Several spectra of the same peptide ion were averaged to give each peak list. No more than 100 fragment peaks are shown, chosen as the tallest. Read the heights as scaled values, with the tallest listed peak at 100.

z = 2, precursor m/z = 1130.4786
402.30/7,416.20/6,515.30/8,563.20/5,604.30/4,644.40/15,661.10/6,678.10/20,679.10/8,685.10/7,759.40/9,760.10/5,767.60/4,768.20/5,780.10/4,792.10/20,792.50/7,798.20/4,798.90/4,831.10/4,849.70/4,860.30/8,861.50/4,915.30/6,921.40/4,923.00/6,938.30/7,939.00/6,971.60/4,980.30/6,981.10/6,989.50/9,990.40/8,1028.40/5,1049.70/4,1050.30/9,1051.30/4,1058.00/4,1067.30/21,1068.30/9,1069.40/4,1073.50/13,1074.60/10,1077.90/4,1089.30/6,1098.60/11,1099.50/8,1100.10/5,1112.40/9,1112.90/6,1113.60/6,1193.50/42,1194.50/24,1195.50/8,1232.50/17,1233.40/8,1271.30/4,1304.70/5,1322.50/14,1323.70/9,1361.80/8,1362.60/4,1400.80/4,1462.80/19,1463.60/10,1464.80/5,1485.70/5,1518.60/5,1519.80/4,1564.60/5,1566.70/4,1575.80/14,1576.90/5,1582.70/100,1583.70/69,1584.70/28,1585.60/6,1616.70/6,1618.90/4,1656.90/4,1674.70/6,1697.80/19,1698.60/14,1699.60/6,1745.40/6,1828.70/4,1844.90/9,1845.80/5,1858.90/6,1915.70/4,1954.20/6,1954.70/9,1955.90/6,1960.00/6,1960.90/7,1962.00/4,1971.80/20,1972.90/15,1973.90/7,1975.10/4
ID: NWDFDPYEGM(ox)ETDELIGGR, probability 99%
Formula: C98H138N24O36S; Protein match: Uncharacterized protein YgeY (ygeY, P65807); Organism: Escherichia coli
Assigned peaks:
mz,ion
402.30,y(4)
416.20,b(3)
515.30,y(5)
563.20,b(4)
644.40,y(6)
661.10,b(5)-17
678.10,b(5)
679.10,b(5) M+1
759.40,y(7)
792.10,y(14)(2+)
860.30,y(8)
921.40,b(7)-17
923.00,y(16)(2+)
938.30,b(7)
989.50,y(9)
1050.30,b(8)-17
1051.30,b(8)-17 M+1
1067.30,b(8)
1068.30,b(8) M+1
1073.50,y(18)(2+)
1193.50,y(11)
1194.50,y(11) M+1
1271.30,b(10)
1304.70,y(12)-18
1322.50,y(12)
1323.70,y(12) M+1
1485.70,y(13)
1564.60,y(14)-18
1582.70,y(14)
1583.70,y(14) M+1
1616.70,b(13)
1697.80,y(15)
1844.90,y(16)
1845.80,y(16) M+1
1858.90,b(15)
1954.70,b(16)-17
1960.00,y(17)
1960.90,y(17) M+1
1971.80,b(16)
1972.90,b(16) M+1

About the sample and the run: Organism: Escherichia coli. Precursor fragmentation: CID. Fragment m/z values are accurate only to about 0.5.